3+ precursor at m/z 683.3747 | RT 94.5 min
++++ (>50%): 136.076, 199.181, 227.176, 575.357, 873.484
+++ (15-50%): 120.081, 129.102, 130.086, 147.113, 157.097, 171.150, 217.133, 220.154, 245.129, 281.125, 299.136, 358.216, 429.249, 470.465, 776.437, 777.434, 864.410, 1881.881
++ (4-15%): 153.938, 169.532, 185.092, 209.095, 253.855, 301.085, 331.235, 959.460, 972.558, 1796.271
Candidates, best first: {"LLAGSSGYDIVVPSNPFLAK": "90%"}
Mods: none | Precursor error: +1.6 ppm | Explained intensity: 79% | Cleavages seen: 8 of 19 | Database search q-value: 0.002
Identified fragments:
y1: 147.11
y3: 331.24
y5: 575.36
y7: 776.44
y8: 873.48
y9: 972.56
b2: 227.18
b9: 864.41
y1-H2O: 129.10
y1-NH3: 130.09
a2: 199.18
PS-CO internal: 157.10
PS internal: 185.09
PF-CO internal: 217.13
PF internal: 245.13
PSN-H2O internal: 281.13
PSN internal: 299.14
PFL internal: 358.22
PFLA internal: 429.25
immonium F: 120.08
immonium Y: 136.08

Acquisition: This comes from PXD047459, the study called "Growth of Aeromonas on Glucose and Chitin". Species listed for the study: Aeromonas bestiarum and Aeromonas rivuli. The sample: strain: DSM 13956; material: culture supernatant (secretome); medium: M9 minimal medium with amorphous chitin 0.5 g/L. The peptides result from digestion with trypsin. Spectra from Q Exactive HF, fragmentation method HCD.